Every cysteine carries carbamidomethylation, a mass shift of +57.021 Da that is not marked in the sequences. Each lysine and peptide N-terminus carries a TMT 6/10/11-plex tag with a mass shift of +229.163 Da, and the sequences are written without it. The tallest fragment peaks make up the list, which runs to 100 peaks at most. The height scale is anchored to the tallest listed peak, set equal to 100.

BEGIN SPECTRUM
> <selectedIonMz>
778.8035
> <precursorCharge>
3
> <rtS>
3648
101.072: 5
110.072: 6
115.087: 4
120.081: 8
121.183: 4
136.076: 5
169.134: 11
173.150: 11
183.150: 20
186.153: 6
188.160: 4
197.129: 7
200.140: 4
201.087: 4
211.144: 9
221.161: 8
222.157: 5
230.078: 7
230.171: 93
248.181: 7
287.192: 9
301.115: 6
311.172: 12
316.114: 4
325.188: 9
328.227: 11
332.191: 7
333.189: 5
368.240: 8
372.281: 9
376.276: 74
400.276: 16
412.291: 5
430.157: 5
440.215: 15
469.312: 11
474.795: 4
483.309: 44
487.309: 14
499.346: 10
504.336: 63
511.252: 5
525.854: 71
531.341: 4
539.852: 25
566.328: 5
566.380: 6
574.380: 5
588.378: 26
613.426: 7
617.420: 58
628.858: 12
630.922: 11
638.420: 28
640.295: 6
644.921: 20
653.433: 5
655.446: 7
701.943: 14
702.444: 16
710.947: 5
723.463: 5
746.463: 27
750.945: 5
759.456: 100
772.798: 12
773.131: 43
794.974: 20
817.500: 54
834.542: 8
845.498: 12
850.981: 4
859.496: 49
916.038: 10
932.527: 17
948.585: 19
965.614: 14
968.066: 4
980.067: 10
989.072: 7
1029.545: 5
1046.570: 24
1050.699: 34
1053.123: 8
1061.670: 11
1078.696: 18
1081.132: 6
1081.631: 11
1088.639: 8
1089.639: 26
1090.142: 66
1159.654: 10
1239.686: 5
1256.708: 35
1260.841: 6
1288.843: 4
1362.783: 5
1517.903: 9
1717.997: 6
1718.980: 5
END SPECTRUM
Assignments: 376.276 [y1 +K] | 504.336 [y2 +Q] | 617.420 [y3 +L] | 746.463 [y4 +E] | 817.500 [y5 +A] | 932.527 [y6 +D] | 1046.570 [y7 +N] | 1159.654 [y8 +L] | 1256.708 [y9 +P] | 628.858 [y9++] | 968.066 [y15++] | 287.192 [b1 +G] | 400.276 [b2 +I] | 499.346 [b3 +V] | 655.446 [b4 +R] | 328.227 [b4++] | 965.614 [b7 +PVN] | 483.309 [b7++] | 1078.696 [b8 +I] | 539.852 [b8++] | 588.378 [b9++ +P] | 1288.843 [b10 +L] | 644.921 [b10++] | 701.943 [b11++ +N] | 1517.903 [b12 +D] | 759.456 [b12++] | 794.974 [b13++ +A] | 1717.997 [b14 +E] | 859.496 [b14++] | 916.038 [b15++ +L] | 980.067 [b16++ +Q] | 487.309 [y2-NH3] | 1029.545 [y7-NH3] | 1239.686 [y9-NH3] | 638.420 [b4-NH3] | 368.240 [b5-NH3++] | 834.542 [b6-NH3] | 948.585 [b7-NH3] | 474.795 [b7-NH3++] | 1061.670 [b8-NH3] | 531.341 [b8-NH3++] | 750.945 [b12-NH3++] | 850.981 [b14-NH3++] | 372.281 [a2] | 1050.699 [a8] | 1260.841 [a10] | 772.798 [precursor-H2O+++] | 773.131 [precursor-NH3+++] | 169.134 [int PV-CO] | 183.150 [int IP-CO] | 197.129 [int PV] | 201.087 [int AE] | 211.144 [int IP] | 230.078 [int ND] | 301.115 [int NDA] | 311.172 [int PVN] | 316.114 [int DAE] | 325.188 [int NIP] | 430.157 [int NDAE] | 440.215 [int PLND] | 511.252 [int PLNDA] | 640.295 [int PLNDAE] | 101.072 [imm Q] | 230.171 [tag ion] | 702.444 [b11++ iso1]
Peptide call: GIVRPVNIPLNDAELQK
Confidence: very high, 99%
PTMs: only the fixed ones
Calculated monoisotopic mass: 2333.3837 Da
Neutral mass: 2333.389 Da
Cleavage: one end was not made by the enzyme

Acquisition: Enzymatic digestion was performed using trypsin. Mass spectrometer Q Exactive, fragmentation HCD.